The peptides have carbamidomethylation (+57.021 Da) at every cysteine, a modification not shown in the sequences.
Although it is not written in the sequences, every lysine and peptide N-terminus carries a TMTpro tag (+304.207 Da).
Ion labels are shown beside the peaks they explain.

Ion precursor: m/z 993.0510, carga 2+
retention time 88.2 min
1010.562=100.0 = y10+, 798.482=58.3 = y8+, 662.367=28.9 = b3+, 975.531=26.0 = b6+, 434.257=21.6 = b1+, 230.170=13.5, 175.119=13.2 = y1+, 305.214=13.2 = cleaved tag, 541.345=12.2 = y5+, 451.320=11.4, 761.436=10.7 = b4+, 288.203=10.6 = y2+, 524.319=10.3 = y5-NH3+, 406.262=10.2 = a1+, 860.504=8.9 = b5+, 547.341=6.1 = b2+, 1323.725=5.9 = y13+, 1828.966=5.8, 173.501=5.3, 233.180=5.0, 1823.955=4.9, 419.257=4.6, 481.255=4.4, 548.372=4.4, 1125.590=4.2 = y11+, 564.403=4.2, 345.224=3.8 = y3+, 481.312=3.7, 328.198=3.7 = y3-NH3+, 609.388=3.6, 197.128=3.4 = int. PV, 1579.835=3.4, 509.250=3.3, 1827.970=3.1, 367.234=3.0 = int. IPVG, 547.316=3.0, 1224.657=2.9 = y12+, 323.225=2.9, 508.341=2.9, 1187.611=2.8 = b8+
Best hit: ELDVVDPDGSIPVGLR
ID confidence: near certain, 99%
Monoisotopic mass: 1984.0802 Da
Mass error: +3.7 ppm
Share of listed intensity explained: 80%
Cleavages seen: 11 of 15
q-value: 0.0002
Neutral mass: 1984.087 Da

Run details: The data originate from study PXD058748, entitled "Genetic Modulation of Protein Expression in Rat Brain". The sample was sourced from Rattus norvegicus. Cleavage enzyme: trypsin. The fragmentation method was HCD, and the measurements were made on Orbitrap Fusion.